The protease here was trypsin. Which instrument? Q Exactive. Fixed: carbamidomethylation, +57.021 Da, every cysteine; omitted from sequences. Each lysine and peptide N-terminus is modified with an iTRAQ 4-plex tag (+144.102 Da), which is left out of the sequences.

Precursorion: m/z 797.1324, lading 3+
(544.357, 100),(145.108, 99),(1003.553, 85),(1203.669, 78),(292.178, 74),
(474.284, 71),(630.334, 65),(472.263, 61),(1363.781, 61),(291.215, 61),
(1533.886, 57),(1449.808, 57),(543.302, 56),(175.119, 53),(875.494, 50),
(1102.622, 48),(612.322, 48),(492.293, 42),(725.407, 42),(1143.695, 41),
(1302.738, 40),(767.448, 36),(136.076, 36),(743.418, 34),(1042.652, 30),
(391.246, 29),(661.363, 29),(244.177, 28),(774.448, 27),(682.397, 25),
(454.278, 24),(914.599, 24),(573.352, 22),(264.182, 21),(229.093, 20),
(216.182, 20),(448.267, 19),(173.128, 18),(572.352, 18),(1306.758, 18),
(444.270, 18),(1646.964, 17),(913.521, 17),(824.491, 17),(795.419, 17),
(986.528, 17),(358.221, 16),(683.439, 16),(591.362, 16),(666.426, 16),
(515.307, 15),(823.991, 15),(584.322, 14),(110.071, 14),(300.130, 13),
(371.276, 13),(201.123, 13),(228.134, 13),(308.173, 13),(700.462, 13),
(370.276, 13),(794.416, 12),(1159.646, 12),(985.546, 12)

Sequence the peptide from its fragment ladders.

For the precursor at m/z 797.1324 in charge state 3+, the neutral mass is 2388.375 Da.

y series (read from the C-terminus; start 19.018, water plus a proton):
y1 291.215: +272.197 = K(+144.10)
y? 544.357: +253.142 = maybe P + R; order not shown
y? 700.462: +156.105 = R
y? 914.599: +214.137 = maybe L/I + T; order not shown
y? 1042.652: +128.053 = Q
y? 1143.695: +101.043 = T
y? 1306.758: +163.063 = Y
y? 1363.781: +57.023 = G
y? 1533.886: +170.105 = maybe A + V, or G + L/I; order not shown
y? 1646.964: +113.078 = L/I
How far from the last y ion to MH+? 742.42 = residues left unassigned

The b ions, taken from the N-terminus, build up from a proton (1.007):
b1 244.177: +243.170 = V with the terminal +144.10
b2 358.221: +114.044 = N
b3 472.263: +114.042 = N
b4 543.302: +71.039 = A
b5 630.334: +87.032 = S
b6 743.418: +113.084 = L/I
b8 913.521: +170.103 = maybe A + V, or G + L/I; order not shown

Given the precursor mass, the b ion at 913.521 and the y ion at 1533.886 break bonds that are 57.02 apart: G
Given the precursor mass, the b ion at 913.521 and the y ion at 1363.781 break bonds that are 113.09 apart: L/I

The steps fix VNNASLLGLGYTQ[gap 214.137]R[gap 253.142]K, where a mass stands for residues that they leave open. Mass does not tell L from I, so L stands for either.

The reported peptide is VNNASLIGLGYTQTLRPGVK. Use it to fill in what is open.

214.137: TL, 214.132 by calculation
253.142: PGV, 253.143 by calculation
The whole peptide comes to 2388.373 Da, against 2388.375 measured.

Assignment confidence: very strong, 99%
Annotated peaks:
136.076,Y immonium
145.108,intact tag
173.128,internal-SL-28
201.123,internal-SL
216.182,a1
228.134,internal-GLG
229.093,internal-NN
244.177,b1
291.215,y1
300.130,internal-NNA
358.221,b2
444.270,a3
472.263,b3
515.307,a4
543.302,b4
544.357,y4
572.352,y9(2+)
612.322,b5-18
630.334,b5
682.397,y11(2+)
683.439,y5-17
700.462,y5
725.407,b6-18
743.418,b6
767.448,y13(2+)
823.991,y14(2+)
824.491,y14(2+) isotope
913.521,b8
914.599,y7
1042.652,y8
1143.695,y9
1306.758,y10
1363.781,y11
1533.886,y13
1646.964,y14